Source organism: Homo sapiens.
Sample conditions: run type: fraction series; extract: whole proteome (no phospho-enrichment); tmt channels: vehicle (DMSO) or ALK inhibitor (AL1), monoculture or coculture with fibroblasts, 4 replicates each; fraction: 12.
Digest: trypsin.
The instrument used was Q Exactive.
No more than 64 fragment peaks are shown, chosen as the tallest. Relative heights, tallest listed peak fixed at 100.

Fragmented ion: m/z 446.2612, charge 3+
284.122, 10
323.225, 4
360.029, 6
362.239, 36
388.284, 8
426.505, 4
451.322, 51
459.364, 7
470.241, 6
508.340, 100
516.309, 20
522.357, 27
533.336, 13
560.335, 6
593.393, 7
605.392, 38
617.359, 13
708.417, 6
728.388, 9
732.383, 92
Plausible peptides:
#1 (tmtpro)-GPTGDPGK(tmtpro) - 99%
PTMs: a TMTpro tag on the N-terminus and a TMTpro tag on K8; Error: -1.9 ppm; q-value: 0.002; Neutral mass: 1335.762 Da; Residues whose order the peaks leave open: P2-T3
Peak identities: y1 = 451.32; y2 = 508.34; y3 = 605.39; b1 = 362.24; b3 = 560.34; b4 = 617.36; b5 = 732.38